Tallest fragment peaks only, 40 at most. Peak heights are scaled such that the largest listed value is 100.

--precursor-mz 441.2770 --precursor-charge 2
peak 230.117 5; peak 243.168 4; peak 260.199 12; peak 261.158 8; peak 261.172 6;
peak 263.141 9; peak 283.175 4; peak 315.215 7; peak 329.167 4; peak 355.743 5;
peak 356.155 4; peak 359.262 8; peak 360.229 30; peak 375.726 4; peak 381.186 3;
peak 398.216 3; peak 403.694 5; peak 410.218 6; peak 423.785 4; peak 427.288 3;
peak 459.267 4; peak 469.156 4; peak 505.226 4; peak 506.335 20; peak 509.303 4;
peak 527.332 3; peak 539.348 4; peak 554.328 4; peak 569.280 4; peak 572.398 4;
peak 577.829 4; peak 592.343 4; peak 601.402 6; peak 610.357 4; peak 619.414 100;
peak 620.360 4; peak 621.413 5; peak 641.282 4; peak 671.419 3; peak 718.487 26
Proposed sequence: YVIFVLK
P(correct): 99%
Mods: none
Formula: C46H72N8O9
Intensity explained: 62%
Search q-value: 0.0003
Observed mass: 880.539 Da
Residues the ladder does not order: L6-K7
Ions assigned: 243.17 -> y(2)-17; 260.20 -> y(2); 261.16 -> int. IF; 263.14 -> b(2); 359.26 -> y(3); 360.23 -> int. VIF; 506.34 -> y(4); 619.41 -> y(5); 718.49 -> y(6)

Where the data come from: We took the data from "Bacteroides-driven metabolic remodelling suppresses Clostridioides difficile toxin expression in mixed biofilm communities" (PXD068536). Taxonomy: Phocaeicola dorei CL02T00C15. Sample details: strain: CL02T00C15; medium: SAB+ broth. The peptides result from digestion with trypsin. The measurements were made on timsTOF Pro.